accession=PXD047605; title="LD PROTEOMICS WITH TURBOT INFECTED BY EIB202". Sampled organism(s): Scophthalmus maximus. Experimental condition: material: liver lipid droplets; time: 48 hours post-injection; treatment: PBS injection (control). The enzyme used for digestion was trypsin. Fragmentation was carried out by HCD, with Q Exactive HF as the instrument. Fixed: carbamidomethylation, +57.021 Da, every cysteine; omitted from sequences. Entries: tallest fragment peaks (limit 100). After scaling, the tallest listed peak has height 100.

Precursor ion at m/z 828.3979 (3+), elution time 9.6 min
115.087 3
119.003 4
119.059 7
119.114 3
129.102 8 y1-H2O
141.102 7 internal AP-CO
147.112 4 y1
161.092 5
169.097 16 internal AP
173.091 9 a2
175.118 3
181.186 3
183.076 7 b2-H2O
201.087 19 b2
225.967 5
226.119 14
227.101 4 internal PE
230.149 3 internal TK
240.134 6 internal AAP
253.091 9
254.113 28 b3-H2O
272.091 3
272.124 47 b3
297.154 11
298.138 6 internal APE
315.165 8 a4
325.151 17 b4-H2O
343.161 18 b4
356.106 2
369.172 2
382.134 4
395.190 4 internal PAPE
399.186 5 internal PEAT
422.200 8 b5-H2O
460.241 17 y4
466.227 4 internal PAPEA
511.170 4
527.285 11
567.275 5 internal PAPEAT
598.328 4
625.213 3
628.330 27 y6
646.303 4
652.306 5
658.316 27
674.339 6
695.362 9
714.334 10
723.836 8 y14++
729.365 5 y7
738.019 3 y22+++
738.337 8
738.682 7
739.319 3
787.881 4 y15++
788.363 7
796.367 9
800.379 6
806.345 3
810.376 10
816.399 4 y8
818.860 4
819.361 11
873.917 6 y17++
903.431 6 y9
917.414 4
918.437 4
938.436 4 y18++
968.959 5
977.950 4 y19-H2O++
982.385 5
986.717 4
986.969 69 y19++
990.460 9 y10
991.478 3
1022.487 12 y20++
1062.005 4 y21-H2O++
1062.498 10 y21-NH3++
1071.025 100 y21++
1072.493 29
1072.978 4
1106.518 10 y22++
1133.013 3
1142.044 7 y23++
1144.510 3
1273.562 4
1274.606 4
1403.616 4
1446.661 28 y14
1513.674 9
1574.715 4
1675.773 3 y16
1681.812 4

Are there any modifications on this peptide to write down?
Modifications to report: none.

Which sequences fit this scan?
EAAAPAPEATKPTEESSSTPAPSEK, probability 0.99